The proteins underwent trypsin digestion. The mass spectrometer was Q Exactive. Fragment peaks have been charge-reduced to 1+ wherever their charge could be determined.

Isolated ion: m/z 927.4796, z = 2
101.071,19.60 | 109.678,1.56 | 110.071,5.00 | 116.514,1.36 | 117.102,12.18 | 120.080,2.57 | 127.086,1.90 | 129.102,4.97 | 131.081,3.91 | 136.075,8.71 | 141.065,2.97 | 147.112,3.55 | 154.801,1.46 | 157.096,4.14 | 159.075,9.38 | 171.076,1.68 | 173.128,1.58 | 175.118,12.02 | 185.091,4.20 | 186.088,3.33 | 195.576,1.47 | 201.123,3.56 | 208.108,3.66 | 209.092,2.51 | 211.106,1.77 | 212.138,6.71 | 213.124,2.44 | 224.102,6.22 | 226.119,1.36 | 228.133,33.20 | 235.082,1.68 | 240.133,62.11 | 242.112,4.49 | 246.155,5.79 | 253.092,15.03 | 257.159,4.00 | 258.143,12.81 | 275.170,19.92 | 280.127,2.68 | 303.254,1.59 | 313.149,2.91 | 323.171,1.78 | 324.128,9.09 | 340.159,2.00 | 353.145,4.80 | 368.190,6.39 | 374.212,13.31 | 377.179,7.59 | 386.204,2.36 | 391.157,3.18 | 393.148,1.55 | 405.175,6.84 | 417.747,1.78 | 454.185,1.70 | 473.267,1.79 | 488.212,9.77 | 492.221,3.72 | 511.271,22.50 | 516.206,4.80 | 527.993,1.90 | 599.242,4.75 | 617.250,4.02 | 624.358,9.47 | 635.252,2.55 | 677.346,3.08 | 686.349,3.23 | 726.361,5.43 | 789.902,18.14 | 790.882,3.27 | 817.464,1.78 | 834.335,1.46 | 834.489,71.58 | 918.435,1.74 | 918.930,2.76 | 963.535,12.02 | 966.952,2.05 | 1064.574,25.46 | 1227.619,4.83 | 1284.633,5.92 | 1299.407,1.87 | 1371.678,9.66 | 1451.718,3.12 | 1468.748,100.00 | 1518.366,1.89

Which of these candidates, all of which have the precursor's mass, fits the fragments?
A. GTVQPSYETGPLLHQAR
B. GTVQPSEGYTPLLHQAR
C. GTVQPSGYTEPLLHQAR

C
Matched b and y ions stand at 12 for A, 12 for B and 14 for C.

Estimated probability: 99%
Labelled peaks: 101.071 imm. Q; 110.071 imm. H; 131.081 a_2; 136.075 imm. Y; 141.065 b_2-H2O; 157.096 internal PS-CO; 159.075 b_2; 173.128 internal TV-CO; 175.118 y_1; 185.091 internal PS; 201.123 internal TV; 224.102 internal PSG-H2O; 226.119 internal QP; 228.133 internal VQ; 240.133 b_3-H2O; 242.112 internal PSG; 246.155 y_2; 258.143 b_3; 313.149 internal QPS; 368.190 b_4-H2O; 374.212 y_3; 386.204 b_4; 405.175 internal PSGY; 473.267 y_8-H2O²⁺; 511.271 y_4; 624.358 y_5; 677.346 y_12-H2O²⁺; 686.349 y_12²⁺; 726.361 y_13-NH3²⁺; 789.902 y_14-H2O²⁺; 817.464 y_7-NH3; 834.489 y_7; 963.535 y_8; 1064.574 y_9; 1371.678 y_12; 1451.718 y_13-NH3; 1468.748 y_13